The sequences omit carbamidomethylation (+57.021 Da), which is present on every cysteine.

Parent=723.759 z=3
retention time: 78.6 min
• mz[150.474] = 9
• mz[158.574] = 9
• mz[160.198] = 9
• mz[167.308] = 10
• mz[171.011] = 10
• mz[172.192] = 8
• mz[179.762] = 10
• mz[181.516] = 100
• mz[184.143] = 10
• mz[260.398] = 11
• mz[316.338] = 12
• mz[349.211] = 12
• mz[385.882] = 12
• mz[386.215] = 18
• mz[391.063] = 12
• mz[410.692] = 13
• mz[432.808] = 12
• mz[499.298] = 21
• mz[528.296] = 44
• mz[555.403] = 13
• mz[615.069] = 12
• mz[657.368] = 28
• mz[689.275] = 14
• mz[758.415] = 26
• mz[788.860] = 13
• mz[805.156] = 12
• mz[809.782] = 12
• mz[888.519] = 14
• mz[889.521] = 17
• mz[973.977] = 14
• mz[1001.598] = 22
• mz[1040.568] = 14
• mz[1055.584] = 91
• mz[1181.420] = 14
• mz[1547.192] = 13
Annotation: 386.215 is y4, 499.298 is y5 +I, 657.368 is y7 +SA, 758.415 is y8 +T, 1055.584 is y11 +PSL, 528.296 is y11²⁺, 888.519 is b8, 1001.598 is b9 +I
Assignment: LKELFASVIIPSLTSAIGPGR
Conf.: probable
Formula: C100H169N25O28 | Monoisotopic mass: 2168.2569 Da | Matched intensity: 39% | Order not fixed by the main ion series: L1-V8, P11-L13, S15-A16, G18-R21

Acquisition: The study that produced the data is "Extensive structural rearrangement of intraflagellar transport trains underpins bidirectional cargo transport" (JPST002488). The sample was sourced from Chlamydomonas reinhardtii. Sample details: strain: CC-4422 (dhc1b-3, mt+); genotype: dhc1b-3 temperature-sensitive dynein-2 heavy chain mutant; material: cilia; treatment: 34 °C for 10 hours, in situ DSSO cross-linking; medium: Tris-acetate-phosphate (TAP); extract: DSSO cross-linked peptides, size exclusion chromatography fraction; fraction: SEC C4. Peptides were produced with trypsin as the protease. Which instrument? Orbitrap Eclipse.